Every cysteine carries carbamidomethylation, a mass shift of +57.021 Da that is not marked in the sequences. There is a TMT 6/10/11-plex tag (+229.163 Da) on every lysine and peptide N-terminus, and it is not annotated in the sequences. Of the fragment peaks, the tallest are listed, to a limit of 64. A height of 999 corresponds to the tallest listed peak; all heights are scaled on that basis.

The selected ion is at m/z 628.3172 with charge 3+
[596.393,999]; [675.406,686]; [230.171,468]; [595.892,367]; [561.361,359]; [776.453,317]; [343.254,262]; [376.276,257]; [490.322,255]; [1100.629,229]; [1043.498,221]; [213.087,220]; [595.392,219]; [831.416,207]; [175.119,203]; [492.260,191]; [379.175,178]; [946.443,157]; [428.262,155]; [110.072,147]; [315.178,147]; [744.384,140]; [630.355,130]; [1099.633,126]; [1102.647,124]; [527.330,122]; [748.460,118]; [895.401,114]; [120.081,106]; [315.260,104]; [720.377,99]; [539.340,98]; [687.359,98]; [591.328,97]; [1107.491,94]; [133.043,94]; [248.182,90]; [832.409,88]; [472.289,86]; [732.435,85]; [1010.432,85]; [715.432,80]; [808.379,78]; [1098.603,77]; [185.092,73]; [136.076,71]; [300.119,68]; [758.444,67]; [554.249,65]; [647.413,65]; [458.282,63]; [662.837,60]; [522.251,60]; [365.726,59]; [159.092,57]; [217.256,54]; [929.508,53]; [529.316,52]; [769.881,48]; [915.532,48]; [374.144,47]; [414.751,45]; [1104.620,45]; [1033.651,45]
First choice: IFANTPDSGCVLGM[Oxidation]R, 0.99
Formula: C77[13C]4H132N21[15N]O25S2
Calculated mass: 1881.9280 Da
Explained intensity: 55%
Backbone bonds with an ion: 12 of 14
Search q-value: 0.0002
Protein match: ATP-dependent 6-phosphofructokinase, muscle type (Pfkm, P47858)
Protein positions: 700-714
Taxon: Rattus norvegicus
Order not fixed by the main ion series: G9-C10, G13-M14
Identified fragments: 120.08: Imm-F, 133.04: Imm-C(cam), 175.12: y1, 230.17: tag ion, 300.12: internal PDS, 315.18: y3-CH4SO, 315.26: a1, 343.25: b1, 379.18: y3, 428.26: y4-CH4SO, 490.32: b2, 492.26: y4, 522.25: y10-CH4SO++, 527.33: y5-CH4SO, 554.25: y10++, 561.36: b3, 591.33: y5, 675.41: b4, 687.36: y6-CH4SO, 744.38: y7-CH4SO, 748.46: a5, 758.44: b5-H2O, 776.45: b5, 808.38: y7, 831.42: y8-CH4SO, 895.40: y8, 946.44: y9-CH4SO, 1010.43: y9, 1043.50: y10-CH4SO, 1107.49: y10

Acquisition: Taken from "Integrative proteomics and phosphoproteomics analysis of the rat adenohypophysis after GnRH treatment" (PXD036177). The sample material stems from Rattus norvegicus. Sample details: material: adenohypophysis; multiplexed conditions: negative control and GnRH (gonadorelin) treated. Proteolysis was carried out with trypsin. Fragmentation by HCD; spectra measured on Q Exactive HF.